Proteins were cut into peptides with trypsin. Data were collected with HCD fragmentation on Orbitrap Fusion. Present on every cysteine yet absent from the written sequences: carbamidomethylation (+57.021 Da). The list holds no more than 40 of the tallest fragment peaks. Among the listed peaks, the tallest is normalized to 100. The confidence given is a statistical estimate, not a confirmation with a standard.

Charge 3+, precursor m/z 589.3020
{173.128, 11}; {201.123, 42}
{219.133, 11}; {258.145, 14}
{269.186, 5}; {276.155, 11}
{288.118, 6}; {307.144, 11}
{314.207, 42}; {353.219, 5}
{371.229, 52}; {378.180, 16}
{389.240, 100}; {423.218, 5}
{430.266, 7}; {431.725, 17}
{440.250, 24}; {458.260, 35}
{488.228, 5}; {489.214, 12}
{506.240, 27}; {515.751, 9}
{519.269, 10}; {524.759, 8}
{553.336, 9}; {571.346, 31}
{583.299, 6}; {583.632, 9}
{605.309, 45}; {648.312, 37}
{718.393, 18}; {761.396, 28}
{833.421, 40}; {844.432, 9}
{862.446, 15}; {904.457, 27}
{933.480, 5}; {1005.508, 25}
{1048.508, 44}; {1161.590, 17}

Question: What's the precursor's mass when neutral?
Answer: Neutral mass: 1764.884 Da; formula: (m/z − 1.00728) × 3.

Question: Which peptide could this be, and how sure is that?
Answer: SRFQELTADLVQACK, probability 99%

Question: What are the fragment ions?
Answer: {"y2 +CK": 307.144, "y3 +A": 378.180, "y4 +Q": 506.240, "y5 +V": 605.309, "y6 +L": 718.393, "y7 +D": 833.421, "y8 +A": 904.457, "y9 +T": 1005.508, "b4": 519.269, "b5 +E": 648.312, "b6 +L": 761.396, "b7 +T": 862.446, "b7++": 431.725, "b8 +A": 933.480, "b9 +D": 1048.508, "b9++": 524.759, "b10 +L": 1161.590, "y4-H2O": 488.228, "y4-NH3": 489.214, "b7-H2O": 844.432, "b9-H2O++": 515.751, "precursor-H2O+++": 583.299, "precursor-NH3+++": 583.632, "internal TAD": 288.118}